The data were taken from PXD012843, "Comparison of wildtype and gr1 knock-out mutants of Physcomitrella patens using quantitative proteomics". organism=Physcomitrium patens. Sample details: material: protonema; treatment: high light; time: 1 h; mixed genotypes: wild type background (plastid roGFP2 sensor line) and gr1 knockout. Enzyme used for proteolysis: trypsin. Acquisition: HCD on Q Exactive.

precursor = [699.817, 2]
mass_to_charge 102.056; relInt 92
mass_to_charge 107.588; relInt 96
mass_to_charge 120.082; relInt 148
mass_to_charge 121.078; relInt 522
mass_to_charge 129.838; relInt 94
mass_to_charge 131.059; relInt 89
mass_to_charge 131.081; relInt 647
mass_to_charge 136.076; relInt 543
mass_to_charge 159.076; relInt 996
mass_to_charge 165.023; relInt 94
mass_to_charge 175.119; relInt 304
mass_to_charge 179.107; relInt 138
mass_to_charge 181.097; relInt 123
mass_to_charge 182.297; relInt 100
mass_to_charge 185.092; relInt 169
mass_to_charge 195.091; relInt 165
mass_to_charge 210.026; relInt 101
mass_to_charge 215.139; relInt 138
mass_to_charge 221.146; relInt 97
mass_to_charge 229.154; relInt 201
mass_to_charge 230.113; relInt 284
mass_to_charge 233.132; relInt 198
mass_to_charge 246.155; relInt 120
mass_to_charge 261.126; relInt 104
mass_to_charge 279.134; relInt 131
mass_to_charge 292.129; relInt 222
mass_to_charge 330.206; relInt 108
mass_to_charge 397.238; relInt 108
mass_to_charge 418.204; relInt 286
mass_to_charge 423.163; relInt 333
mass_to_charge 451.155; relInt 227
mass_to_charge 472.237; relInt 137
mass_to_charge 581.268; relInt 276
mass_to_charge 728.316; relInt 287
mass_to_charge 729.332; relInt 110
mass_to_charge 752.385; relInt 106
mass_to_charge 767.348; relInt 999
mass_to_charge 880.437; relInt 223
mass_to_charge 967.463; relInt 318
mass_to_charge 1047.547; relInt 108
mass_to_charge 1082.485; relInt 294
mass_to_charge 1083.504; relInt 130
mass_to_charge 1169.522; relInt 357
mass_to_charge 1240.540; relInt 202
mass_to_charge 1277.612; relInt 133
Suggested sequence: SAASDSIWYGADR
Est. probability: 99%
PTMs: none
Elemental formula: C60H87N17O22
Calculated monoisotopic mass: 1397.6212 Da
Explained intensity: 54%
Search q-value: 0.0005
From protein: Chlorophyll a-b binding protein, chloroplastic (LOC112281126, A9RJS3)
Organism: Physcomitrium patens
Precursor neutral mass: 1397.619 Da
Peak assignments: y1 (175.119); y4 (418.204); y5 (581.268); y6 (767.348); y7 (880.437); y8 (967.463); y9 (1082.485); y10 (1169.522); b2 (159.076); b3 (230.113); a2 (131.081); YGA internal (292.129); imm(Y) (136.076)